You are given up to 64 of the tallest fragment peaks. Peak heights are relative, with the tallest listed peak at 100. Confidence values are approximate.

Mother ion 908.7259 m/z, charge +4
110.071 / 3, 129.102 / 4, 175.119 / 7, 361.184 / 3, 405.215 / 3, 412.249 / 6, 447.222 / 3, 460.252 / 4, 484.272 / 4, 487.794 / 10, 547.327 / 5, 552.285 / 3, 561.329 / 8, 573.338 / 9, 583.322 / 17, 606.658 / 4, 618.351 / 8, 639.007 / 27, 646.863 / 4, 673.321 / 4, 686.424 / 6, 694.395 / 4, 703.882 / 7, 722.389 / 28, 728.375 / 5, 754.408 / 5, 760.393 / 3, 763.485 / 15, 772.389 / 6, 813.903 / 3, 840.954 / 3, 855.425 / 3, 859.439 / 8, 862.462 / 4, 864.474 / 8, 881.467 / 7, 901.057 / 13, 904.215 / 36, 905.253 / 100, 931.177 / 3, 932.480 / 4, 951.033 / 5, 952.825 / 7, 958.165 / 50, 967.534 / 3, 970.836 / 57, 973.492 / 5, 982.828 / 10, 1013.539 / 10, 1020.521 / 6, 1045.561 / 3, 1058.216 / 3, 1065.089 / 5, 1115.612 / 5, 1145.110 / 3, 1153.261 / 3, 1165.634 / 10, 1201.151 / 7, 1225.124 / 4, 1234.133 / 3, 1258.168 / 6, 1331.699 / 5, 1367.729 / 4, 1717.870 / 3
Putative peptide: KFEFGLPGNGPAQFNLPHDVVTTPTSGHLLVADR
Assignment confidence: 99%
Modified residues: none; Elemental formula: C165H251N45O48; Monoisotopic mass: 3630.8583 Da; Mass error: +4.5 ppm; From protein: Peptidylglycine monooxygenase (HPBE_LOCUS11161, A0A3P7YI24); Species: Heligmosomoides polygyrus; Observed mass: 3630.874 Da; Order not shown by the fragments: K1-E3, G5-L6, P7-N9, P11-Q13, F14-L16, D19-V21, P24-T25, S26-G27, A32-D33
Peaks accounted for:
| m/z | ion |
|---|---|
| 175.119 | y(1) |
| 361.184 | y(3) |
| 460.252 | y(4) |
| 573.338 | y(5) |
| 686.424 | y(6) |
| 412.249 | y(7) 2+ |
| 967.534 | y(9) |
| 484.272 | y(9) 2+ |
| 1165.634 | y(11) |
| 583.322 | y(11) 2+ |
| 1367.729 | y(13) |
| 840.954 | y(16) 2+ |
| 606.658 | y(17) 3+ |
| 639.007 | y(18) 3+ |
| 1145.110 | y(21) 2+ |
| 862.462 | y(24) 3+ |
| 881.467 | y(25) 3+ |
| 970.836 | y(28) 3+ |
| 405.215 | b(3) |
| 552.285 | b(4) |
| 722.389 | b(6) |
| 1717.870 | b(16) |
| 859.439 | b(16) 2+ |
| 1234.133 | b(23) 2+ |
| 982.828 | b(28) 3+ |
| 1020.521 | b(29) 3+ |
| 1058.216 | b(30) 3+ |
| 1153.261 | b(33) 3+ |
| 973.492 | b(9)-NH3 |
| 1225.124 | b(23)-H2O 2+ |
| 694.395 | a(6) |
| 904.215 | precursor-H2O 4+ |
| 447.222 | int(EFGL) |
| 110.071 | imm. H |

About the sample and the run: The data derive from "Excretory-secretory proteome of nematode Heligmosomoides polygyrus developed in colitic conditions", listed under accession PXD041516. Sampled organism(s): Heligmosomoides polygyrus bakeri. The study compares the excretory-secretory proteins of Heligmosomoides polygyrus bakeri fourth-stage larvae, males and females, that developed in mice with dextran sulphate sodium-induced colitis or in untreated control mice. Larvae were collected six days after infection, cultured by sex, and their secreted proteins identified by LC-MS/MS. Experimental condition: material: excretory-secretory products; time: L4 stage (6 days post infection). The protease used was trypsin. Which instrument? LTQ Orbitrap Elite.